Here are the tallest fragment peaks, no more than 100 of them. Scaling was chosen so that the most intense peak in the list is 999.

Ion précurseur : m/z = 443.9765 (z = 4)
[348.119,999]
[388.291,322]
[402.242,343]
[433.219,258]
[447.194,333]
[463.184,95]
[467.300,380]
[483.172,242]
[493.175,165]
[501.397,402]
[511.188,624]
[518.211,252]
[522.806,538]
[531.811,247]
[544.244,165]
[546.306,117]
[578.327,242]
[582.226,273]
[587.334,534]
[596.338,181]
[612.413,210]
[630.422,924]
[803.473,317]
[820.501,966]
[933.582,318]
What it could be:
  M(+15.99)AEYAEELW(+3.99)ELLKK, probability 90%
Modified residues: oxidation on M1 and oxidation to kynurenine on W9 | Molecular formula: C80H125N17O26S | Calculated monoisotopic mass: 1771.8702 Da | Matched intensity: 78% | Neutral mass: 1771.877 Da
Fragment matches:
b3: 348.119
y3: 388.291
y6-17^2: 402.242
y7^2: 467.300
b4-18: 493.175
b4: 511.188
y8-18^2: 522.806
y8^2: 531.811
b5: 582.226
y9-18^2: 587.334
y9^2: 596.338
y5-18: 612.413
y5: 630.422
y6-17: 803.473
y6: 820.501
y7: 933.582

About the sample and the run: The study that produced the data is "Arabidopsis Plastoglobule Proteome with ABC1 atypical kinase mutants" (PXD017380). In terms of species, the sample is from Arabidopsis thaliana. Conditions of this sample: strain: Col-0; time: 2.5 weeks growth; medium: soil, 16 hour photoperiod. Proteins were subjected to digestion with trypsin. Spectra were acquired on Q Exactive.